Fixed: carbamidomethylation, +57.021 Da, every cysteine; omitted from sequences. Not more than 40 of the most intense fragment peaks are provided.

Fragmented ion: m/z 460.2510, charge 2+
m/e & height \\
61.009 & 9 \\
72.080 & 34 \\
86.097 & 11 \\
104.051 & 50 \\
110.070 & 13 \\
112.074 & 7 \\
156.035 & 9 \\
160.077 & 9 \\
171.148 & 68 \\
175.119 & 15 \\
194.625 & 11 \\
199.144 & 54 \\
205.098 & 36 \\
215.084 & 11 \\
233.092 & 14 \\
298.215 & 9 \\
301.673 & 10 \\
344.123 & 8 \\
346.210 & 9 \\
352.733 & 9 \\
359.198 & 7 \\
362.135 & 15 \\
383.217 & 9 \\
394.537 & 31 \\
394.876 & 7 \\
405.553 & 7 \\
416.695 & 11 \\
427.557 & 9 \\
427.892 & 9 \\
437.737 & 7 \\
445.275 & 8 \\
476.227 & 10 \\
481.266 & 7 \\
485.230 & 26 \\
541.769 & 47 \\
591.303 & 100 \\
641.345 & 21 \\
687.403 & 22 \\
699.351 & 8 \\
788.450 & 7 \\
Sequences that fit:
1. MTELVAQK [98%]
Mods: none; Elemental formula: C39H70N10O13S; Matched intensity: 29%; Protein match: Phosphosulfolactate synthase (HFX_5167, I3R9U1); Organism: Haloferax mediterranei; Neutral mass: 918.487 Da
Interpreted peaks: 72.080 [V immonium]; 86.097 [L/I immonium]; 104.051 [M immonium]; 205.098 [a2]; 215.084 [b2-H2O]; 233.092 [b2]; 344.123 [b3-H2O]; 346.210 [y3]; 362.135 [b3]; 445.275 [y4]; 687.403 [y6]; 788.450 [y7]

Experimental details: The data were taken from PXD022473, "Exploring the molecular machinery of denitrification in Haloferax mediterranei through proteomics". The sample analysed here came from Haloferax mediterranei ATCC 33500. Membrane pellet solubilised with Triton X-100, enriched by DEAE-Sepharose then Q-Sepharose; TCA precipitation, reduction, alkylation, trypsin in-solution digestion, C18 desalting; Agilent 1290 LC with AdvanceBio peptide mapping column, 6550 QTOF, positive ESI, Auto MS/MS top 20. The sample: strain: R-4 (ATCC 33500); material: membrane fraction (detergent micelles); genotype: wild type; treatment: anaerobic with 50 mM nitrate (denitrifying); time: 6 days anaerobic incubation; medium: 20% salt water with 0.5% yeast extract; extract: Triton X-100 solubilised membrane proteins; method: reversed-phase peptide LC, positive ESI QTOF, Auto MS/MS. The peptides result from digestion with trypsin. How were the ions fragmented? By CID.